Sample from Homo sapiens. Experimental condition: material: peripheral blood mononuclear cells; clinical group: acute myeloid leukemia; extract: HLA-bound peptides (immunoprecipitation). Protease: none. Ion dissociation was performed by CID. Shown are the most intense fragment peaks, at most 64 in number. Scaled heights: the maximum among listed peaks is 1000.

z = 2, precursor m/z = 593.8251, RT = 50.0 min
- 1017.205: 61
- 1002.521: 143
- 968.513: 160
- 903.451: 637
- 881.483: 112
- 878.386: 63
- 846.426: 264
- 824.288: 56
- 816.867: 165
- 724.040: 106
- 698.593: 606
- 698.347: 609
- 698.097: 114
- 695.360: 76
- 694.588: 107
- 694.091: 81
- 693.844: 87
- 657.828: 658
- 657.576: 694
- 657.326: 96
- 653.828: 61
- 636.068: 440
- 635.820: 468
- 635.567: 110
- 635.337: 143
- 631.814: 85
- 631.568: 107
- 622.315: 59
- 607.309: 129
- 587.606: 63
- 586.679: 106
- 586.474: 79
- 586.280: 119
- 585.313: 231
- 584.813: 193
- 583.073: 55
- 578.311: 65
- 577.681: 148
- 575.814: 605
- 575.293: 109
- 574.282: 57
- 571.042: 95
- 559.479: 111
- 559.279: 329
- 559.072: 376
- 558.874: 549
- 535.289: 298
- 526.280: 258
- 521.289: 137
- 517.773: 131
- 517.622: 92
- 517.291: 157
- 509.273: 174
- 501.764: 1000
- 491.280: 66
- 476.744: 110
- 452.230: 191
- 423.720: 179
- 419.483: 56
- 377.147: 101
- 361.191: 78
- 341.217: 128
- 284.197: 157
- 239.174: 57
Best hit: ALVGPNGSGKSTV
Probability correct: 0.99
PTMs: none
Precursor neutral mass: 1185.636 Da
Fragment ions: 284.197: b3 | 341.217: b4 | 423.720: y9²⁺ | 452.230: y10²⁺ | 491.280: y5 | 501.764: y11²⁺ | 526.280: b12-H2O²⁺ | 535.289: b12²⁺ | 578.311: y6 | 584.813: precursor-H2O²⁺ | 585.313: precursor-NH3²⁺ | 635.337: y7 | 846.426: y9 | 881.483: b10 | 903.451: y10 | 968.513: b11 | 1002.521: y11